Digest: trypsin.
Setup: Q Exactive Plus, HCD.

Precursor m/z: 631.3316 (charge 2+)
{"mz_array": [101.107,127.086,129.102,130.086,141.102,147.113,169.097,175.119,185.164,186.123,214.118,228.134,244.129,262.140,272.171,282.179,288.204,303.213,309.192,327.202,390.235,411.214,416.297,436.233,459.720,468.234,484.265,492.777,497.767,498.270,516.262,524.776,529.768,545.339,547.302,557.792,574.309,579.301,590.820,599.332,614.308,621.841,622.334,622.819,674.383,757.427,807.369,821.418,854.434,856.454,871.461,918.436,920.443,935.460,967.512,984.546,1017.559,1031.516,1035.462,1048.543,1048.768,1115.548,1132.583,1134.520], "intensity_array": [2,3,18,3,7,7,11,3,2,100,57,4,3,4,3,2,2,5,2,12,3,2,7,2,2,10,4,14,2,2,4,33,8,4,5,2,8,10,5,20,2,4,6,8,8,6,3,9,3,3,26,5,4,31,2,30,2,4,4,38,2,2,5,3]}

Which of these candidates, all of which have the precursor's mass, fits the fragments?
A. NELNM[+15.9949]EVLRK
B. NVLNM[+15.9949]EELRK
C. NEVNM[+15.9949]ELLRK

Chosen: B (NVLNM[+15.9949]EELRK). Looking at matched b and y ions, we get 5 for A, 15 for B and 5 for C.

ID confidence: 99%
Fragment annotation:
  147.113 y1
  303.213 y2
  416.297 y3
  545.339 y4
  674.383 y5
  821.418 y6
  411.214 y6 2+
  935.460 y7
  468.234 y7 2+
  1048.543 y8
  524.776 y8 2+
  574.309 y9 2+
  214.118 b2
  327.202 b3
  1115.548 b9
  129.102 y1-H2O
  130.086 y1-NH3
  871.461 y7-CH4SO
  918.436 y7-NH3
  436.233 y7-CH4SO 2+
  459.720 y7-NH3 2+
  984.546 y8-CH4SO
  1031.516 y8-NH3
  492.777 y8-CH4SO 2+
  516.262 y8-NH3 2+
  309.192 b3-H2O
  186.123 a2
  599.332 precursor-CH4SO 2+
  622.819 precursor-NH3 2+
  228.134 int LN
  101.107 Imm-K